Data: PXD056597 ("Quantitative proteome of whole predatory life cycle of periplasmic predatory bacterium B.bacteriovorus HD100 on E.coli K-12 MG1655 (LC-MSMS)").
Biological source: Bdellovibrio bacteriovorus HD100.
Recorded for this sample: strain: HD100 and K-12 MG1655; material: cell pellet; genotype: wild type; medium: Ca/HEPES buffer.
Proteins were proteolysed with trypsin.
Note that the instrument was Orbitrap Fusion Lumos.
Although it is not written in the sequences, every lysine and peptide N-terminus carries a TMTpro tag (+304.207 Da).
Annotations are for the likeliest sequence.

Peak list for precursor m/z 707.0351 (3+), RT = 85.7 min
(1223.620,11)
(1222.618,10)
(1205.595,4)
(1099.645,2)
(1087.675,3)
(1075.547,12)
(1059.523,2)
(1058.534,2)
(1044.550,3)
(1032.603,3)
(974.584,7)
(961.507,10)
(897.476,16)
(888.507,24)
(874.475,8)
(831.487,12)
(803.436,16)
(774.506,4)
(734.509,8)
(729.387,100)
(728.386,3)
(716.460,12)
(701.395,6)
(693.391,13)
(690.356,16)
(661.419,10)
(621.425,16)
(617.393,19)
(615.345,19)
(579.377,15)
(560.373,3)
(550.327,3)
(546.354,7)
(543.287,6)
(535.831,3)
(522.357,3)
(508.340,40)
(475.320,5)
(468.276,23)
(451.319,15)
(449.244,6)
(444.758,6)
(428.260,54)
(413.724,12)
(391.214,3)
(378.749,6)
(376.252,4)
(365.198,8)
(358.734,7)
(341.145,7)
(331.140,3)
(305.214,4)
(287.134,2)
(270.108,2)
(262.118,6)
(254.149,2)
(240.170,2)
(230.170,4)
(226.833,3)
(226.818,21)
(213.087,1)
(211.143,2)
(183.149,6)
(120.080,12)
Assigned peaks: y(4) (428.260); y(5) (543.287); y(6) (690.356); y(7) (803.436); y(8) (874.475); y(9) (961.507); y(10) (1075.547); y(11) (1222.618); b(1) (468.276); b(2) (615.345); b(3) (729.387); b(5) (897.476); b(6) (1044.550); y(11)-NH3 (1205.595); a(3) (701.395); internal GPV (254.149); internal FN (262.118); internal DGP (270.108); imm. F (120.080); intact tag (305.214); y(11) M+1 (1223.620)
Peptide: YFNPAFNSAIFDGPVR (confident)
Monoisotopic mass: 2118.0859 Da; Explained intensity: 50%; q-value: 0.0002; Species: Bdellovibrio bacteriovorus; Order taken from the database: P4-A5, G13-R16